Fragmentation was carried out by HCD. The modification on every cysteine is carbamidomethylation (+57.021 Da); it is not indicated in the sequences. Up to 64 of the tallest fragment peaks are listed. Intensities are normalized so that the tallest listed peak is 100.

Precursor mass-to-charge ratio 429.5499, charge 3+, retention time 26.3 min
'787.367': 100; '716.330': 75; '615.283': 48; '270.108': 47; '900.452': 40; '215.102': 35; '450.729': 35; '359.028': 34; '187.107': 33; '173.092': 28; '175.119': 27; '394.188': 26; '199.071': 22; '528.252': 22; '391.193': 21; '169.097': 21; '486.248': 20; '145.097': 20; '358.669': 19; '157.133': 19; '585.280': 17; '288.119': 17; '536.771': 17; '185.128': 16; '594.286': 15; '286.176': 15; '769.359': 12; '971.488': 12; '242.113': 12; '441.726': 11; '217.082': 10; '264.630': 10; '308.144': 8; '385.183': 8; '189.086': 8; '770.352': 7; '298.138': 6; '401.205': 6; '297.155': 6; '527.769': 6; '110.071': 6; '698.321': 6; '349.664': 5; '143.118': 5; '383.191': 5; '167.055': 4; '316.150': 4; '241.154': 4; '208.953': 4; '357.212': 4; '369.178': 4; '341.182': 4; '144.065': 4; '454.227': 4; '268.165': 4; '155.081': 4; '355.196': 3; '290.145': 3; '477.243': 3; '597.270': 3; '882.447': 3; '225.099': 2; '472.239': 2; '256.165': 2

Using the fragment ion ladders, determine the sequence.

The precursor at m/z 429.5499 with charge 3+ has a neutral mass of 1285.628 Da.

y ladder as read from the C-terminus, with water plus a proton (19.018) as the base:
y1 175.119: +156.101 = R
y2 290.145: +115.026 = D
y3 391.193: +101.048 = T
y4 528.252: +137.059 = H
y5 615.283: +87.031 = S
y6 716.330: +101.047 = T
y7 787.367: +71.037 = A
y8 900.452: +113.085 = L/I
y9 971.488: +71.036 = A
Intact peptide (MH+) less the final y ion: 315.15 = residues not identified by this step

The b ions, taken from the N-terminus, build up from a proton (1.007):
b2 215.102: +214.095 = possibly D + V
b3 316.150: +101.048 = T

Reading, N- to C-terminus: <214.095>TALATSHTDR (unresolved stretches are given as masses). L = Leu or Ile.

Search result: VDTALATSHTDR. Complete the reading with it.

Gap 214.095 -> VD (214.095)
Calculated mass 1285.626 Da; observed 1285.628 Da.

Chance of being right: 0.99
Labelled peaks:
H immonium 110.071
int TA-CO 145.097
int TA-H2O 155.081
int AL-CO 157.133
int TA 173.092
y1 175.119
int AL 185.128
a2 187.107
int TS 189.086
int DT-H2O 199.071
b2 215.102
int DT 217.082
int SH 225.099
int ALA 256.165
y4^2+ 264.630
int TAL-H2O 268.165
int DTA-H2O 270.108
int TAL 286.176
int DTA 288.119
y2 290.145
b3-H2O 298.138
y5^2+ 308.144
b3 316.150
y6-H2O^2+ 349.664
int TALA 357.212
y6^2+ 358.669
b4-H2O 369.178
y7-H2O^2+ 385.183
y3 391.193
y7^2+ 394.188
int DTAL 401.205
y8-H2O^2+ 441.726
y8^2+ 450.729
y9-H2O^2+ 477.243
y9^2+ 486.248
y10-H2O^2+ 527.769
y4 528.252
y10^2+ 536.771
y11-H2O^2+ 585.280
y11^2+ 594.286
y5-H2O 597.270
y5 615.283
y6-H2O 698.321
y6 716.330
y7-H2O 769.359
y7 787.367
y8-H2O 882.447
y8 900.452
y9 971.488